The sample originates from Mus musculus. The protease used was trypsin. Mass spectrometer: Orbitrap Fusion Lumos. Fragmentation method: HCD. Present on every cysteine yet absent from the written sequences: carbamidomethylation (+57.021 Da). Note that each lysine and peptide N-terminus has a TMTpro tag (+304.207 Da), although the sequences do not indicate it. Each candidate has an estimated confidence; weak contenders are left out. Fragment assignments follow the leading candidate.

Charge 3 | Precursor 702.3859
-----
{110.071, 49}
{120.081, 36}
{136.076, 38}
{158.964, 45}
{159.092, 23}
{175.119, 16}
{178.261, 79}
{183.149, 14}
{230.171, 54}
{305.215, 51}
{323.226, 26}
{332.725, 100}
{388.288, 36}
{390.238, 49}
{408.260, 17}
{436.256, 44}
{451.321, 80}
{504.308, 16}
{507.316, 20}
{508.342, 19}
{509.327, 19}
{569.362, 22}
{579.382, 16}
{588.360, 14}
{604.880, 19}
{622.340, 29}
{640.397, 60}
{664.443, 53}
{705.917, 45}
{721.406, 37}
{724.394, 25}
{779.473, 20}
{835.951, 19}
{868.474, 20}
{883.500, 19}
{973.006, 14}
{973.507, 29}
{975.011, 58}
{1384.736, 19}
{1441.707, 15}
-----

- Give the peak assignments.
  451.321 y(1)
664.443 y(3)
332.725 y(3)^2
779.473 y(4)
390.238 y(4)^2
1384.736 y(9)
436.256 b(1)
622.340 b(2)
721.406 b(3)
868.474 b(4)
1441.707 b(9)
408.260 a(1)
120.081 immonium F
159.092 immonium W
305.215 tag ion

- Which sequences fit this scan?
  MWVFEETVN[+0.9840]GRK
ID confidence: 0.99
Runners-up: none in contention

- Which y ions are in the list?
  y1, y3, y4 and y9.

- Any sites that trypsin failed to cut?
  Number missed: 1, directly after R11.

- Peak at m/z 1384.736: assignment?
  m/z 1384.736 is due to y(9), that is, the last 9 residues (FEETVNGRK), charge 1+.